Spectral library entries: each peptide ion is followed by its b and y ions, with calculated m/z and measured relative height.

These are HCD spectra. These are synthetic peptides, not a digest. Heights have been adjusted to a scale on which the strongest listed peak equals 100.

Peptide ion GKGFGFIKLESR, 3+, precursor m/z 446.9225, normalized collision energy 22
175.119,1 = y1
186.124,12 = b2
243.145,1 = b3
252.642,1 = y4 2+
262.151,6 = y2
316.690,3 = y5 2+
373.232,1 = y6 2+
390.214,1 = b4
391.194,4 = y3
418.245,1 = b8 2+
474.787,1 = b9 2+
475.277,6 = y8 2+
504.278,12 = y4
539.308,3 = b10 2+
548.811,6 = y9 2+
577.322,100 = y10 2+
594.303,4 = b6
632.373,6 = y5
707.388,6 = b7
745.457,1 = y6
835.482,1 = b8
949.547,1 = y8

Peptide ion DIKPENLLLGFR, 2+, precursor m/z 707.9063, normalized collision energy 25
175.119,2 = y1
229.118,3 = b2
322.187,1 = y2
357.213,5 = b3
379.209,4 = y3
454.266,1 = b4
492.293,3 = y4
529.803,11 = y9 2+
583.309,1 = b5
593.851,59 = y10 2+
605.377,3 = y5
650.393,37 = y11 2+
697.352,1 = b6
718.461,2 = y6
810.436,1 = b7
832.504,3 = y7
923.520,1 = b8
961.547,2 = y8
1036.604,1 = b9
1058.599,100 = y9
1093.625,1 = b10
1186.694,2 = y10
1240.694,1 = b11

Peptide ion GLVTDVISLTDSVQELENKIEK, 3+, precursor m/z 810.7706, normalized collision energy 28
147.113,4 = y1
171.113,5 = b2
270.181,2 = b3
276.155,6 = y2
371.229,10 = b4
389.239,4 = y3
486.256,15 = b5
585.324,24 = b6
631.377,4 = y5
658.856,4 = y11 2+
698.408,8 = b7
716.370,5 = y12 2+
760.420,4 = y6
766.894,15 = y13 2+
785.440,2 = b8
823.436,18 = y14 2+
866.952,78 = y15 2+
873.504,5 = y7
923.494,100 = y16 2+
973.028,31 = y17 2+
1002.547,5 = y8
1030.542,78 = y18 2+
1081.065,6 = y19 2+
1130.600,8 = y20 2+
1130.605,8 = y9
1316.706,6 = y11
1532.780,3 = y13
1732.896,2 = y15

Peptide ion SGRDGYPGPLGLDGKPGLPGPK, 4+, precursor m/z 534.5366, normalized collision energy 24
147.113,2 = y1
244.166,1 = y2
318.640,5 = b6 2+
333.203,5 = y7 2+
367.167,12 = b7 2+
395.678,25 = b8 2+
398.240,3 = y4
425.761,7 = y9 2+
444.204,13 = b9 2+
449.266,47 = y14 3+
473.210,2 = b5
483.274,4 = y10 2+
490.916,1 = b15 3+
500.624,100 = y16 3+
500.746,7 = b10 2+
523.267,3 = b16 3+
529.257,7 = b11 2+
539.816,6 = y11 2+
568.327,42 = y12 2+
585.799,1 = b12 2+
624.869,13 = y13 2+
631.327,2 = b20 3+
636.274,58 = b6
643.312,2 = b13 2+
665.398,11 = y7
673.396,40 = y14 2+
701.906,26 = y15 2+
750.433,22 = y16 2+
790.348,22 = b8

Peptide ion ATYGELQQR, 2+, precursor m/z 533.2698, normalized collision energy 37
173.092,10 = b2
175.119,11 = y1
303.178,9 = y2
393.177,1 = b4
431.236,15 = y3
447.227,1 = y7 2+
544.320,33 = y4
673.363,22 = y5
730.384,100 = y6
893.448,53 = y7
994.495,2 = y8

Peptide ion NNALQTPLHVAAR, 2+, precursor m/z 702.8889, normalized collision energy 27
175.119,9 = y1
229.093,45 = b2
300.130,85 = b3
317.193,15 = y3
413.214,41 = b4
416.262,13 = y4
541.273,10 = b5
553.320,22 = y5
553.327,22 = y10 2+
588.846,18 = y11 2+
642.321,11 = b6
763.457,100 = y7
864.505,64 = y8
992.564,88 = y9
1105.648,50 = y10
1176.685,17 = y11

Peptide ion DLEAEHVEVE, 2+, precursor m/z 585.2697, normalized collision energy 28
148.060,90 = y1
229.118,59 = b2
247.129,47 = y2
358.161,15 = b3
376.171,1 = y3
397.688,1 = b7 2+
429.198,4 = b4
462.209,8 = b8 2+
475.240,1 = y4
511.743,1 = b9 2+
558.241,2 = b5
612.299,8 = y5
695.299,40 = b6
741.341,6 = y6
794.368,44 = b7
812.378,24 = y7
923.411,100 = b8
941.421,43 = y8
1022.479,32 = b9

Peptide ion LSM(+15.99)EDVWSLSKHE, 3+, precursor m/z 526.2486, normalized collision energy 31
148.060,11 = y1
201.123,24 = b2
250.627,2 = y4 2+
285.119,63 = y2
307.169,7 = y5 2+
348.159,2 = b3
350.685,11 = y6 2+
413.214,13 = y3
443.725,13 = y7 2+
477.201,4 = b4
493.259,7 = y8 2+
500.246,46 = y4
550.772,9 = y9 2+
592.228,18 = b5
613.330,31 = y5
615.293,26 = y10 2+
688.811,41 = y11 2+
691.297,17 = b6
700.362,100 = y6
732.327,85 = y12 2+
877.376,2 = b7
886.442,45 = y7
964.408,2 = b8
985.510,10 = y8
1100.537,10 = y9
1229.580,11 = y10

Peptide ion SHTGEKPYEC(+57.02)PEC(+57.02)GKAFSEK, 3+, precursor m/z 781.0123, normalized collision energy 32
147.113,15 = y1
225.098,100 = b2
326.146,17 = b3
363.187,17 = y3
510.256,10 = y4
512.210,17 = b5
576.771,27 = y10 2+
766.409,14 = y7
851.366,20 = y14 2+
926.440,14 = y8
1058.969,19 = y18 2+
1152.535,47 = y10
1701.725,13 = y14